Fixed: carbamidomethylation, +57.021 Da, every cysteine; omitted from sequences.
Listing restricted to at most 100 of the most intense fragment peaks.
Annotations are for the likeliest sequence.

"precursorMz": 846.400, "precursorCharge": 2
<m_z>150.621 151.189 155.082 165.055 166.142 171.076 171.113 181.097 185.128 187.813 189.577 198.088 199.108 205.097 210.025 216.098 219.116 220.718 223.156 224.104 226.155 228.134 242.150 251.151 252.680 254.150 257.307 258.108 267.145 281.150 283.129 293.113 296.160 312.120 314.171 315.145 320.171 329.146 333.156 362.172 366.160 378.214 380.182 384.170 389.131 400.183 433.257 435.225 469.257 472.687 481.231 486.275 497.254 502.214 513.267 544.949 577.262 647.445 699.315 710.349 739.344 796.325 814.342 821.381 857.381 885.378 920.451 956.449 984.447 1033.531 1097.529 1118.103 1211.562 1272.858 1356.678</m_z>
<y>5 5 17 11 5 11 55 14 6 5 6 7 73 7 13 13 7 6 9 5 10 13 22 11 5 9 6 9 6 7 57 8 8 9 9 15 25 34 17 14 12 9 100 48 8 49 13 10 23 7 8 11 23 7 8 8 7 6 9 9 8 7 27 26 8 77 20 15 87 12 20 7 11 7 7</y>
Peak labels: 219.116: a2, 283.129: y2, 320.171: b3-CH4SO, 362.172: y3-H2O, 366.160: b3-H2O, 380.182: y3, 384.170: b3, 389.131: int SDDA, 433.257: b4-CH4SO, 469.257: a4, 481.231: y4, 497.254: b4, 577.262: y5-H2O, 699.315: b6, 796.325: b7-H2O, 814.342: b7, 821.381: b8-CH4SO, 857.381: a8, 885.378: b8, 920.451: b9-CH4SO, 956.449: a9, 984.447: b9, 1033.531: b10-CH4SO, 1097.529: b10, 1211.562: b11
Leading candidate: M[+15.9949]VHISDDAVINTPTY
Chance of being right: 0.99
Modifications: oxidation on M1
Formula: C73H114N18O26S
Calculated monoisotopic mass: 1690.7872 Da
Intensity explained: 52%
Bond coverage: 10 of 14
Protein's organism: Caenorhabditis elegans
Observed mass: 1690.785 Da

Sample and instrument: The sample was obtained from Caenorhabditis elegans. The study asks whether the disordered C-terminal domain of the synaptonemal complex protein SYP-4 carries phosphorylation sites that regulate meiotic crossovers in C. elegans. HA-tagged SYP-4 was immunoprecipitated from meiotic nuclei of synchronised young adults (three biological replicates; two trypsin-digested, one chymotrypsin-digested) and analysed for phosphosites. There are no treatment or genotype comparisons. The sample: strain: syp-4::ha(ie29); gfp::cosa-1(meIs8); genotype: HA-tagged SYP-4, GFP-tagged COSA-1; material: meiotic nuclei from germline; time: young adult (48 hours after L1); medium: peptone-enriched nematode growth medium with E. coli OP50; treatment: bait: anti-HA antibody (SYP-4::HA); extract: anti-HA immunoprecipitation, in-gel digestion. The peptides result from digestion with chymotrypsin.